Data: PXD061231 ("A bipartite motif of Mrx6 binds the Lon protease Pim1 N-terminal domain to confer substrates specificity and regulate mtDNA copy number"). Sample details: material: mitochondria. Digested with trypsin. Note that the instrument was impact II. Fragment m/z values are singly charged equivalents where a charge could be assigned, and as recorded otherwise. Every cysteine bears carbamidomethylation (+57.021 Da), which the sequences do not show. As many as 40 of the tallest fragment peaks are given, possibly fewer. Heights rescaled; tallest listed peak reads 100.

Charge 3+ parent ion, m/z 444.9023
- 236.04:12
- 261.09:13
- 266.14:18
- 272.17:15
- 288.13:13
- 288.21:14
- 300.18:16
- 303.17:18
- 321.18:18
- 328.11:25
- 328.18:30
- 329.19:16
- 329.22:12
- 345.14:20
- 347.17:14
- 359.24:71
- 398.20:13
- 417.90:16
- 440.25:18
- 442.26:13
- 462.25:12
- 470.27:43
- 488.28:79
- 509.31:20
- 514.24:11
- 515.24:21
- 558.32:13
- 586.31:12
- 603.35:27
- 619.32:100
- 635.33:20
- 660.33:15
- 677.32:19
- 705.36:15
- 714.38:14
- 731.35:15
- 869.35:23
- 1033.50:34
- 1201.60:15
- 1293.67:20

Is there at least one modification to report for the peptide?
No, none.

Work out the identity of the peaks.
288.21 -> y2, 359.24 -> y3, 488.28 -> y4, 619.32 -> y5, 329.22 -> b3, 586.31 -> b5, 714.38 -> b6, 470.27 -> y4-H2O, 440.25 -> b4-NH3, 514.24 -> b9-H2O++, 261.09 -> int ME, 345.14 -> int SQE

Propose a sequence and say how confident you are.
KISQEQMEALR (99%)

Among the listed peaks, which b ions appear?
b3, b5 and b6.